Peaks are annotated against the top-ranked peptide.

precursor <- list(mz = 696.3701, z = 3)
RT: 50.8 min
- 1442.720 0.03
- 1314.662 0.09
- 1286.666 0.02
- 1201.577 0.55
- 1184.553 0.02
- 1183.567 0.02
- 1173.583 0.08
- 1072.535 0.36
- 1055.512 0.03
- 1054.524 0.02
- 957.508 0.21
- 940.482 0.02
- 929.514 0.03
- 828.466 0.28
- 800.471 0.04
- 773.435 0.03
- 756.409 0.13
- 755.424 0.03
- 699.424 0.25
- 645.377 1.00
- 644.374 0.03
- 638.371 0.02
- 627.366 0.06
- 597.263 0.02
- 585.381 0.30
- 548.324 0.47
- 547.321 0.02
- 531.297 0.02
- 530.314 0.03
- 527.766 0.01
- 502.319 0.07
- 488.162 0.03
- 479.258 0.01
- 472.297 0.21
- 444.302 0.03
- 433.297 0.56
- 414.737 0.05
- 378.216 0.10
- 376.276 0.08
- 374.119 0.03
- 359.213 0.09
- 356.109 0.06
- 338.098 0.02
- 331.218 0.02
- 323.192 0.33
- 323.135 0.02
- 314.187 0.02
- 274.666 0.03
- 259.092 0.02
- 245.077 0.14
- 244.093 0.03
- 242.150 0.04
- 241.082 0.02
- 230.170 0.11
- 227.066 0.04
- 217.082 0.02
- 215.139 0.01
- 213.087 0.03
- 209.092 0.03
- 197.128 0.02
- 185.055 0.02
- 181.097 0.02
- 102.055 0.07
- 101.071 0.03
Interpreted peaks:
- 101.071: Q immonium
- 102.055: E immonium
- 213.087: internal-PN[+0.9840]
- 217.082: internal-ED-CO
- 227.066: internal-ED-H2O
- 230.170: whole tag
- 241.082: internal-EE-H2O
- 242.150: internal-IQ
- 244.093: internal-NE
- 245.077: internal-ED
- 259.092: internal-EE
- 274.666: y3++
- 323.192: y4++
- 331.218: a1
- 356.109: internal-EED-H2O
- 359.213: b1
- 374.119: internal-EED
- 376.276: y1
- 433.297: y2
- 444.302: a2
- 472.297: b2
- 488.162: internal-NEED
- 530.314: y3-H2O
- 531.297: y3-NH3
- 548.324: y3
- 585.381: b3
- 627.366: y4-H2O
- 645.377: y4
- 699.424: b4
- 756.409: y5-NH3
- 773.435: y5
- 800.471: a5
- 828.466: b5
- 929.514: a6
- 940.482: b6-NH3
- 957.508: b6
- 1054.524: b7-H2O
- 1055.512: b7-NH3
- 1072.535: b7
- 1173.583: a8
- 1183.567: b8-H2O
- 1184.553: b8-NH3
- 1201.577: b8
- 1286.666: a9
- 1314.662: b9
- 1442.720: b10
Shortlist:
- [+229.1629]-EILNEEDEIQPN[+0.9840]GK[+229.1629] | high, 99%
Formula: C84[13C]8H149N19[15N]2O33 | Mass error: +2.3 ppm | Share of listed intensity explained: 92% | Backbone bonds with an ion: 13 of 13 | From protein: Fatty acid CoA ligase Acsl3 (Acsl3, Q9CZW4) | Species: Mus musculus | Stretches of unproven order: none

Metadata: Organism(s): Mus musculus. Recorded for this sample: strain: C57BL/6J; material: quadriceps muscle; extract: TiO2 phosphopeptide enrichment (acetyl-lysine flow-through); sex: male; mixed groups: young, aged, aged + Corylin, pooled reference. Cleaved with trypsin. Instrument for these spectra: Orbitrap Fusion Lumos.